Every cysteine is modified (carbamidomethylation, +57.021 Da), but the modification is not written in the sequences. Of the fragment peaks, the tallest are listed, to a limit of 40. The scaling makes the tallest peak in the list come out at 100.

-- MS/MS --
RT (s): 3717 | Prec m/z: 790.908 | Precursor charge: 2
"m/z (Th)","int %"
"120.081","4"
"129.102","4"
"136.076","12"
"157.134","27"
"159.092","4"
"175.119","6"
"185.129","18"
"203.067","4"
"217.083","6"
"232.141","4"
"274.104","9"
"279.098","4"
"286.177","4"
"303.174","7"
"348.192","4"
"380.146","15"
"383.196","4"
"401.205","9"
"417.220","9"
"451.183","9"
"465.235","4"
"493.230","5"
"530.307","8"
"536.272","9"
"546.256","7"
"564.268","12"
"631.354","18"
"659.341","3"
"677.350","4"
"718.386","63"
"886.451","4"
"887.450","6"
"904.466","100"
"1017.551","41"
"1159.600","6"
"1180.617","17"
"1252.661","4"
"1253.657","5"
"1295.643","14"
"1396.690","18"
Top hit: AITDYLWSTLNAGR 0.99
Formula: C71H109N19O22; Explained intensity: 87%; Bonds covered: 11 of 13; Organism: Gibberella zeae; Residues the ladder does not order: A1-I2, N11-A12
Ion assignments:
- 175.119: y1
- 232.141: y2
- 417.220: y4
- 530.307: y5
- 631.354: y6
- 718.386: y7
- 904.466: y8
- 1017.551: y9
- 1180.617: y10
- 1295.643: y11
- 1396.690: y12
- 185.129: b2
- 286.177: b3
- 401.205: b4
- 564.268: b5
- 677.350: b6
- 886.451: y8-18
- 383.196: b4-18
- 546.256: b5-18
- 659.341: b6-18
- 157.134: a2
- 536.272: a5
- 217.083: internal TD
- 279.098: internal DY
- 380.146: internal TDY
- 493.230: internal ITDY
- 136.076: Imm-Y
- 159.092: Imm-W

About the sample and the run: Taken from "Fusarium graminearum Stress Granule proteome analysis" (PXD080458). The sample was prepared from Fusarium graminearum. Conditions of this sample: extract: stress granule-enriched fraction. The digestion used trypsin. Spectrometer: Q Exactive.